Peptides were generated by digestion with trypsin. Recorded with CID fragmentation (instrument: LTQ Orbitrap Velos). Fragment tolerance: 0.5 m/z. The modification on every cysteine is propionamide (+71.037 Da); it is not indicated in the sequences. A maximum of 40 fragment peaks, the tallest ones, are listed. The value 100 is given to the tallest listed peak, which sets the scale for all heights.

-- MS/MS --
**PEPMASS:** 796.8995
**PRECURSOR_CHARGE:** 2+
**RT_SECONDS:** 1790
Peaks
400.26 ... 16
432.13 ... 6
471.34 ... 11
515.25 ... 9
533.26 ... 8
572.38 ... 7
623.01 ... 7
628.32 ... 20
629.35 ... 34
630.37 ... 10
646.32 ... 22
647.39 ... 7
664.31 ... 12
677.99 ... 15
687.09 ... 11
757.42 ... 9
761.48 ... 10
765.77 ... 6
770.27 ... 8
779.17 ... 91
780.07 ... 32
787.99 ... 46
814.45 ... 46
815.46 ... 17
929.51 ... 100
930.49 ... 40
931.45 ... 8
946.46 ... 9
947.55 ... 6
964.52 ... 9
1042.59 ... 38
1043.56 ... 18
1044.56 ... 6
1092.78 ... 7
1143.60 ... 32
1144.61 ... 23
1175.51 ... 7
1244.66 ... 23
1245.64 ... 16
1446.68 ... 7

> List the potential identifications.
GYGATTIDGQGTAGPVK, probability 99%

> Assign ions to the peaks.
y10 929.51
b8 779.17
precursor-H2O++ 787.99
y9 814.45
y10 isotope 930.49
y11 1042.59
y7 629.35
b8 isotope 780.07
y12 1143.60
y13 1244.66
y12 isotope 1144.61
b7-H2O 646.32
y11 isotope 1043.56
y9 isotope 815.46
y4 400.26
y13 isotope 1245.64
y15-H2O++ 677.99
b7 664.31
y15++ 687.09
y5 471.34
y7 isotope 630.37
b8-H2O 761.48
b10-H2O 946.46
y8 757.42
b10 964.52
b6-H2O 533.26
y6 572.38
b7-H2O isotope 647.39
b13-H2O 1175.51
b16 1446.68
y13++ 623.01
b5-H2O 432.13

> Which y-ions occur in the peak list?
y4, y5, y6, y7, y8, y9, y10, y11, y12, y13 and y15.

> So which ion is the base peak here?
m/z 929.51 is y10: the last 10 residues (DGQGTAGPVK), charge 1+.